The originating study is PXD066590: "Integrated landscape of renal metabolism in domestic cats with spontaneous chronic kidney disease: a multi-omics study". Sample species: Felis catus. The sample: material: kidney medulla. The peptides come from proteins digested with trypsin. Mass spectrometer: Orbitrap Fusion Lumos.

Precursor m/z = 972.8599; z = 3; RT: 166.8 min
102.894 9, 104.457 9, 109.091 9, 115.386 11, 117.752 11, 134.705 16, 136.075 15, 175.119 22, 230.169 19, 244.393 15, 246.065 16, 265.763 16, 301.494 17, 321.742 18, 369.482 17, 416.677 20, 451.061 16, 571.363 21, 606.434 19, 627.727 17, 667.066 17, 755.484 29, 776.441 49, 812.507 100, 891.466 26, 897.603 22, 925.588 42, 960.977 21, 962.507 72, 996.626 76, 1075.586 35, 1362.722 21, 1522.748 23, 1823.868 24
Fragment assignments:
175.119,y1
776.441,y7
891.466,y8
962.507,y9
1075.586,y10
1362.722,y13
1522.748,y14
960.977,y18 2+
571.363,b3
755.484,b5
812.507,b6
925.588,b7
996.626,b8
230.169,whole tag
Assignment: [TMT6plex]-VLELAGLAPGPFC[Carbamidomethyl]GMVLADFGAQVVR
Reliability: 0.99
Other candidates: none
Formula: C130[13C]4H215N32[15N]O35S2 | Error: -0.9 ppm | Explained intensity: 64% | Bond coverage: 12 of 25 | Protein's organism: Felis catus | Order taken from the database: V1-E3, L4-A5, P9-F12, G14-V16, F20-V25